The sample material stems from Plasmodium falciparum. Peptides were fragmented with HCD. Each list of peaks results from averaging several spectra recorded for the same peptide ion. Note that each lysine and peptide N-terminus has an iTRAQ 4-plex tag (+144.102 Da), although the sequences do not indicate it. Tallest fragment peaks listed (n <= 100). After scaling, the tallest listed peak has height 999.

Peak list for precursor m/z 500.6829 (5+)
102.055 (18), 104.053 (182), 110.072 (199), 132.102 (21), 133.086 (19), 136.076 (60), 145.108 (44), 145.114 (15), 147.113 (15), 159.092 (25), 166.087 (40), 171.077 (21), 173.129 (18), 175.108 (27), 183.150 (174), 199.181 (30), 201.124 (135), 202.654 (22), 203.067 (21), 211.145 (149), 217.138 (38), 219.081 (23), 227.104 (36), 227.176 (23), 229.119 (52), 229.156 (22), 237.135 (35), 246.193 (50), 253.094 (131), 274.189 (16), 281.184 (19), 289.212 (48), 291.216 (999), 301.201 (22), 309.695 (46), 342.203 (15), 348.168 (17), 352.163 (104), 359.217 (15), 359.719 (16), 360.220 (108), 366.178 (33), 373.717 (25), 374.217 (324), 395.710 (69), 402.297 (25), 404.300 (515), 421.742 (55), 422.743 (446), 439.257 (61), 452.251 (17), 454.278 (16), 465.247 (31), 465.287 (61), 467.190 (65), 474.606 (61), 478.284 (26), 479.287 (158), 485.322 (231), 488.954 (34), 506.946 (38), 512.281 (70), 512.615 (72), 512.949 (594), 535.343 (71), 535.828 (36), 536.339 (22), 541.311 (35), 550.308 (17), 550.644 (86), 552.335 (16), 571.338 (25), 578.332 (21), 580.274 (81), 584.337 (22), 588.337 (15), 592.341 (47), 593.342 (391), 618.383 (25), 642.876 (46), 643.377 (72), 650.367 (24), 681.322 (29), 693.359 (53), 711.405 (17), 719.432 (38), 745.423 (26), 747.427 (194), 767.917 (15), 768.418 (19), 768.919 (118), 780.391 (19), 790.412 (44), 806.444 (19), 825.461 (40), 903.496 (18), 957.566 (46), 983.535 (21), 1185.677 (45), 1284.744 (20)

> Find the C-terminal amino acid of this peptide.
K (lysine).

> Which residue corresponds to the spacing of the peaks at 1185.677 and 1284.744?
The gap is 99.067, which matches valine (V), residue mass 99.068.

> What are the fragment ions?
291.216 y1; 404.300 y2; 202.654 y2²⁺; 535.343 y3; 650.367 y4; 281.184 b3²⁺; 618.383 b4; 309.695 b4²⁺; 747.427 b5; 374.217 b5²⁺; 422.743 b6²⁺; 957.566 b7; 479.287 b7²⁺; 535.828 b8²⁺; 1185.677 b9; 593.342 b9²⁺; 1284.744 b10; 642.876 b10²⁺; 711.405 b11²⁺; 474.606 b11³⁺; 768.919 b12²⁺; 512.949 b12³⁺; 825.461 b13²⁺; 550.644 b13³⁺; 588.337 b14³⁺; 274.189 y1-NH3; 229.156 b2-NH3²⁺; 584.337 b9-H2O²⁺; 719.432 a5; 173.129 IS-CO internal; 183.150 PL-CO internal; 199.181 LI-CO internal; 201.124 IS internal; 203.067 SD internal; 211.145 PL internal; 227.104 EP internal; 227.176 LI internal; 229.119 ID internal; 237.135 VH internal; 253.094 HD internal; 342.203 LID internal; 352.163 DVH internal; 366.178 HDL internal; 439.257 PLID internal; 465.247 IDVH internal; 467.190 DVHD internal; 102.055 imm. E; 104.053 imm. M; 110.072 imm. H; 145.108 cleaved tag; 536.339 b8²⁺ isotope; 643.377 b10²⁺ isotope

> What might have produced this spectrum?
KGSGEPLIDVHDLISDMIK (very strong)